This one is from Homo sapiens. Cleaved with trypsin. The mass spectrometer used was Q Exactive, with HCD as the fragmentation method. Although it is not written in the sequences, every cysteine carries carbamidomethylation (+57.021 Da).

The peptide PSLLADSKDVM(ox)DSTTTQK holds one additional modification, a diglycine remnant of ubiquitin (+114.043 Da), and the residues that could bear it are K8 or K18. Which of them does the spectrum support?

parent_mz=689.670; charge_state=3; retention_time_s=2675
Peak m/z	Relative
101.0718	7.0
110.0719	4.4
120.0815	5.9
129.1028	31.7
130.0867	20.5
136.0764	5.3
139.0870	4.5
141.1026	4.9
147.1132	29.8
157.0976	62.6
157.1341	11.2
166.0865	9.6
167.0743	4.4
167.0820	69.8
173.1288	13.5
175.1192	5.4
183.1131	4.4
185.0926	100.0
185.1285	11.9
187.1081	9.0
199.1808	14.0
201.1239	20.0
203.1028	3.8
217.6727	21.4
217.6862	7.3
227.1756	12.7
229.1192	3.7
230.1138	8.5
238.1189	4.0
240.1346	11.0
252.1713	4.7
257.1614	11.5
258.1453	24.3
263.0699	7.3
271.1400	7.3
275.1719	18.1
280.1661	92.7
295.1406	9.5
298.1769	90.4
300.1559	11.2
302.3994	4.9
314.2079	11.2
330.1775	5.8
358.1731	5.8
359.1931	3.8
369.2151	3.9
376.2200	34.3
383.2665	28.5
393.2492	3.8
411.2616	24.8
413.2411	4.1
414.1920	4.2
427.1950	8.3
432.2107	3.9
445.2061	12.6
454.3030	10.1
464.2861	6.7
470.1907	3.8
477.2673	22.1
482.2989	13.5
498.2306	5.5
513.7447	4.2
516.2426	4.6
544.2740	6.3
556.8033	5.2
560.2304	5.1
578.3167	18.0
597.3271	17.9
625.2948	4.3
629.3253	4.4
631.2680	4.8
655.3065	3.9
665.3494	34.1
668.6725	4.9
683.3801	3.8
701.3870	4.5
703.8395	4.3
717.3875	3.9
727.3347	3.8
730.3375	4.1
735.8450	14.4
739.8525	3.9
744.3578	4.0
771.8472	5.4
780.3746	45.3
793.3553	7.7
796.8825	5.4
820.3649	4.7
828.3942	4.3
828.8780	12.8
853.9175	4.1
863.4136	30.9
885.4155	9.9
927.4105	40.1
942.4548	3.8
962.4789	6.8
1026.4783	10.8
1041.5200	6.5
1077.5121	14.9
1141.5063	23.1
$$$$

y3 at 376.2200, y6 at 665.3494 and y8 at 927.4105 can be matched with the modification on K8, but not with it on K18. The modification is on K8: PSLLADSK(gg)DVM(ox)DSTTTQK.

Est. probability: 99%
Assigned peaks: 101.0718 (Q immonium), 129.1028 (y1-H2O), 130.0867 (y1-NH3), 147.1132 (y1), 157.0976 (a2), 157.1341 (LA-CO internal), 167.0820 (b2-H2O), 173.1288 (SL-CO internal), 183.1131 (SL-H2O internal), 185.0926 (b2), 185.1285 (LA internal), 199.1808 (LL-CO internal), 201.1239 (SL internal), 203.1028 (TT internal), 227.1756 (LL internal), 230.1138 (TQ internal), 257.1614 (y2-H2O), 258.1453 (y2-NH3), 263.0699 (M(ox)D internal), 275.1719 (y2), 280.1661 (b3-H2O), 298.1769 (b3), 300.1559 (LAD internal), 314.2079 (SLL internal), 330.1775 (SK(gg) internal), 358.1731 (K(gg)D internal), 359.1931 (y3-NH3), 376.2200 (y3), 383.2665 (a4), 393.2492 (b4-H2O), 411.2616 (b4), 413.2411 (LLAD internal), 427.1950 (DSK(gg)-H2O internal), 432.2107 (TTTQ internal), 445.2061 (DSK(gg) internal), 454.3030 (a5), 464.2861 (b5-H2O), 477.2673 (y4), 482.2989 (b5), 513.7447 (y9 2+), 516.2426 (ADSK(gg) internal), 544.2740 (SK(gg)DV internal), 560.2304 (DSK(gg)D internal), 578.3167 (y5), 597.3271 (b6), 665.3494 (y6), 703.8395 (y12-CH4SO 2+), 727.3347 (y12-NH3 2+), 735.8450 (y12 2+), 780.3746 (y7), 793.3553 (y13 2+), 820.3649 (y14-NH3 2+), 828.8780 (y14 2+), 863.4136 (y8-CH4SO), 885.4155 (y15 2+), 927.4105 (y8), 962.4789 (y9-CH4SO), 1026.4783 (y9), 1041.5200 (b9), 1077.5121 (y10-CH4SO), 1141.5063 (y10)